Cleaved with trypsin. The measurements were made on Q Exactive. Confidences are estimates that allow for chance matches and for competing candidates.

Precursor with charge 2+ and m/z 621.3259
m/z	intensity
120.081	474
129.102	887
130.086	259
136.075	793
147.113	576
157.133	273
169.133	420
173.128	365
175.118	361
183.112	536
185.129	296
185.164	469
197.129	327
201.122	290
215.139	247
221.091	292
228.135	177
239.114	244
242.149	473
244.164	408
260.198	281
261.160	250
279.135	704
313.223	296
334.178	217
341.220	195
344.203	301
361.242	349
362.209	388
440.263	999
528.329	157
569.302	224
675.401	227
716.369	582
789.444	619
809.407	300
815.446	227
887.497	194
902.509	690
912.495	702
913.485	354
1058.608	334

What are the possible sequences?
VTEPVFEPPAR
Reliability: high, 99%

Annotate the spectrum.
imm F 120.081
a2 173.128
y1 175.118
b2-18 183.112
b2 201.122
y4 440.263
y5 569.302
y6 716.369
y7 815.446
y8 912.495

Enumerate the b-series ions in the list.
b2.

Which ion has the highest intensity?
The ion observed at m/z 440.263 is y4. It represents the last 4 residues (PPAR), charge 1+.

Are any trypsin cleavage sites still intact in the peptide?
Zero missed sites.

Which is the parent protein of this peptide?
Matrix remodeling-associated protein 8 (Mxra8, Q5XI43), residues 290 to 300.